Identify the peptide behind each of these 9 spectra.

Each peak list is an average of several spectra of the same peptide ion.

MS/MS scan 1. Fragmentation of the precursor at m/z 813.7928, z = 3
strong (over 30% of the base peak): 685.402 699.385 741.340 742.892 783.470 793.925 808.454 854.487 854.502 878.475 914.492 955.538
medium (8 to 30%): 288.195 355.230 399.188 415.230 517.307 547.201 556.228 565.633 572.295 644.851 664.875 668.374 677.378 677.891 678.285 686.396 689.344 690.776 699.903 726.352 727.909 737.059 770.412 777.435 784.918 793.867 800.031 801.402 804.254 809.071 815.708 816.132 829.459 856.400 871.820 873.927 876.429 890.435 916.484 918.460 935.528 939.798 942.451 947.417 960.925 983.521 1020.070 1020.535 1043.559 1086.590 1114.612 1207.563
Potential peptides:
1. KGTLGDASALKPTLMTAVPAILDR (90%)
Annotation: 878.475 b18++, 955.538 y9, 783.470 y7, 854.502 y8, 699.385 y13++, 742.892 b15++, 914.492 b10, 1086.590 y10, 572.295 b6, 983.521 y19-NH3++, 668.374 b14-H2O++, 784.918 b16-NH3++, 677.378 b14++, 801.402 b9, 1020.535 y20++, 677.891 b14++ isotope, 918.460 b19-NH3++

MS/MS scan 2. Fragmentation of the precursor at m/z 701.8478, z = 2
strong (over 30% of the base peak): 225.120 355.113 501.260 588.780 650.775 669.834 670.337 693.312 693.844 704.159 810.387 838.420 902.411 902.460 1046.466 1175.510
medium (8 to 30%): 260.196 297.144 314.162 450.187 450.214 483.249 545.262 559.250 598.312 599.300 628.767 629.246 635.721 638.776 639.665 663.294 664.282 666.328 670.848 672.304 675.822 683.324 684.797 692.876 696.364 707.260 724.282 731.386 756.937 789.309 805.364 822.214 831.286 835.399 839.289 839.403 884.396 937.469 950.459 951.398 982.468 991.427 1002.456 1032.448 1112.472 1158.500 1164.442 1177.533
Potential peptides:
1. KVEGSPPDGM(ox)ELK (99%)
Annotation: 902.411 y8, 1175.510 y11, 838.420 y8-CH4SO, 1046.466 y10, 670.337 precursor-CH4SO++ isotope, 810.387 b8, 669.834 precursor-CH4SO++, 501.260 b5, 982.468 y10-CH4SO, 598.312 b6, 805.364 y7, 260.196 y2, 670.848 precursor-CH4SO++ 2nd isotope, 483.249 b5-H2O

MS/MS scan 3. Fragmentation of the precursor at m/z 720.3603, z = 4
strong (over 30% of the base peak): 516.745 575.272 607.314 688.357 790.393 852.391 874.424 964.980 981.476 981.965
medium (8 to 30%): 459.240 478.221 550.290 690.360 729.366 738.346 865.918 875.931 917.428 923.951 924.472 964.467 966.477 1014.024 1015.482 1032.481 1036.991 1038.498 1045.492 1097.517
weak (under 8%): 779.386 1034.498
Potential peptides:
1. KDFSPITQDVEGFLHNVVNMGFLDR (99%)
Annotation: 688.357 b6, 981.965 y17++ isotope, 852.391 y7, 516.745 b9++, 874.424 y15++, 607.314 y5, 575.272 b5, 981.476 y17++, 923.951 y16++, 1032.481 b9, 478.221 b4, 738.346 y6, 964.467 b17++, 1036.991 y18-NH3++, 1045.492 y18++, 459.240 b8++, 550.290 y4, 917.428 y24+++, 865.918 y15-NH3++

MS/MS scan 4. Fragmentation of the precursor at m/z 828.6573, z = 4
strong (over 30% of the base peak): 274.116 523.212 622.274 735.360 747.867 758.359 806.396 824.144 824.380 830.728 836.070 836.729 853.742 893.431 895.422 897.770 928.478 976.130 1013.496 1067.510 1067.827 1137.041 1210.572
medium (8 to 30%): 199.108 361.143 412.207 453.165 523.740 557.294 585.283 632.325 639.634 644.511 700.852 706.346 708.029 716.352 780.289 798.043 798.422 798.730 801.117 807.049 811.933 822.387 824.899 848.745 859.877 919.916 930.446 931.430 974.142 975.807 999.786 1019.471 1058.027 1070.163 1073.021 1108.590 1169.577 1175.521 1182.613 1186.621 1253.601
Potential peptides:
1. LC(cam)IIEPHTPDYITHQPLDAGFSAIVESC(cam)K (90%)
Annotation: 622.274 y5, 735.360 y6, 806.396 y7, 824.144 precursor-H2O++++, 1013.496 y27+++, 274.116 b2, 893.431 y8, 523.212 y4, 824.380 precursor-NH3++++, 836.070 b22+++, 930.446 y17++, 1253.601 b22++, 807.049 b21+++, 975.807 y26+++

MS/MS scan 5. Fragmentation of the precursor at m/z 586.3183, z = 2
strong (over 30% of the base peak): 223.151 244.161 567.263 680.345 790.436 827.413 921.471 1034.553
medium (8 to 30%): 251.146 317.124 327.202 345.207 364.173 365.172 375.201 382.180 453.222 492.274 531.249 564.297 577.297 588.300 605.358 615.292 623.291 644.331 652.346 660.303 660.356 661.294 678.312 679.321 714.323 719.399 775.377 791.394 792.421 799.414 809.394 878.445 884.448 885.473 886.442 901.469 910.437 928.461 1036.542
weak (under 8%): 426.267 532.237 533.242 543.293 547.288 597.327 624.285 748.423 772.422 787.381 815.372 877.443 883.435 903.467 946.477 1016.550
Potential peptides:
1. HLMANLFTPK (99%)
Annotation: 921.471 y8, 680.345 b6, 827.413 b7, 567.263 b5, 1034.553 y9, 223.151 a2, 790.436 y7, 244.161 y2, 799.414 a7, 928.461 b8, 251.146 b2, 910.437 b8-H2O, 652.346 a6, 453.222 b4, 577.297 precursor-H2O++, 364.173 b3-H2O, 382.180 b3, 375.201 internal NLF, 345.207 y3, 605.358 y5, 719.399 y6, 492.274 y4, 327.202 y3-H2O, 317.124 internal MAN, 809.394 b7-H2O, 772.422 y7-H2O, 903.467 y8-H2O, 1016.550 y9-H2O

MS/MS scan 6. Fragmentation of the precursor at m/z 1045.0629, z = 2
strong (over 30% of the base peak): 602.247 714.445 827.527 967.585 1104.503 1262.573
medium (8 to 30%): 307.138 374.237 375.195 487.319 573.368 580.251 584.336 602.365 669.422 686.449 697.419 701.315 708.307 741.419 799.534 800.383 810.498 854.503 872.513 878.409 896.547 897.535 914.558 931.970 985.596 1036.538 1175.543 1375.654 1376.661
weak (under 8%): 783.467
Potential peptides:
1. IIFLNLISAPEGIQC(cam)IC(cam)K (99%)
Annotation: 714.445 b6, 1104.503 y9, 827.527 b7, 1262.573 y11, 967.585 b9-H2O, 1175.543 y10, 697.419 b6-NH3, 985.596 b9, 708.307 y5, 810.498 b7-NH3, 914.558 b8, 374.237 b3, 487.319 b4, 1376.661 y12 isotope, 1036.538 precursor-NH3++, 686.449 a6, 1375.654 y12, 580.251 y4, 897.535 b8-NH3, 584.336 b5-NH3, 878.409 y7, 307.138 y2, 799.534 a7, 375.195 internal FLN, 896.547 b8-H2O, 931.970 y16++

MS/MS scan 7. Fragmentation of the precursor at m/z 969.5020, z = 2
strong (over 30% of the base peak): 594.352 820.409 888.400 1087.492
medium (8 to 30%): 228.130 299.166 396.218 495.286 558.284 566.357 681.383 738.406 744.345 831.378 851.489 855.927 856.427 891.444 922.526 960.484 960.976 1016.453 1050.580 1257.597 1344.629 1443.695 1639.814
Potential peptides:
1. GVAAPVVSGLAQGSGEYFTK (99%)
Annotation: 820.409 y16++, 594.352 b7, 888.400 y8, 1087.492 y10, 681.383 b8, 856.427 y17++ isotope, 495.286 b6, 1344.629 y13, 299.166 b4, 855.927 y17++, 851.489 b10, 1016.453 y9, 228.130 b3, 1257.597 y12, 558.284 y4, 922.526 b11, 960.976 precursor-NH3++, 566.357 a7, 396.218 b5, 891.444 y18++, 744.345 y6, 1443.695 y14, 831.378 y7, 1050.580 b12, 738.406 b9, 1639.814 y16, 960.484 precursor-H2O++

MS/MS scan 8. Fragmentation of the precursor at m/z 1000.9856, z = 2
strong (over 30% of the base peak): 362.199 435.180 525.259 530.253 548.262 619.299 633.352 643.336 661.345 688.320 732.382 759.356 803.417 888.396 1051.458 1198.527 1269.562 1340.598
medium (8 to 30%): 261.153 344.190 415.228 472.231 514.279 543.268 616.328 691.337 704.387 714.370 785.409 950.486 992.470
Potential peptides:
1. LFTADIAAFYEAYYTNK (99%)
Annotation: 548.262 b5, 1051.458 y8, 661.345 b6, 1198.527 y9, 1340.598 y11, 525.259 y4, 1269.562 y10, 732.382 b7, 362.199 b3, 888.396 y7, 688.320 y5, 803.417 b8, 530.253 b5-H2O, 759.356 y6, 643.336 b6-H2O, 633.352 a6, 435.180 internal FTAD, 261.153 b2, 714.370 b7-H2O, 415.228 b4-H2O, 950.486 b9, 344.190 b3-H2O, 785.409 b8-H2O, 704.387 a7

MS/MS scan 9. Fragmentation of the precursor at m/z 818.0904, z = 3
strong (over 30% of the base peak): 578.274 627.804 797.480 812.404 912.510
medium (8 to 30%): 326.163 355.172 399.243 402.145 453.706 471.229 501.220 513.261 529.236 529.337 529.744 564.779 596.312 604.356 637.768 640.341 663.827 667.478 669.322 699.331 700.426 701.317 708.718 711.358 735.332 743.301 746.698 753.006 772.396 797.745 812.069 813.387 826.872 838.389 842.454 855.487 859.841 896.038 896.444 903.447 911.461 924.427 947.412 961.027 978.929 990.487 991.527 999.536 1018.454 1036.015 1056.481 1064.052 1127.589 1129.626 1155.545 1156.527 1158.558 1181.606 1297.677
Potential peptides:
1. LAEAQN(deam)ALEDVVAQSDPLLDALR (85%)
Annotation: 797.480 y7, 812.404 b8, 912.510 y8, 999.536 y9, 326.163 internal DPL, 1127.589 y10, 513.261 b5, 812.069 precursor-H2O+++, 1056.481 b10, 1155.545 b11, 399.243 y7++, 1297.677 y12, 699.331 b7, 924.427 b9-NH3, 700.426 y6, 640.341 y12-H2O++, 1181.606 y11-NH3

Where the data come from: Sample source (organism): Zea mays. Precursor fragmentation: CID.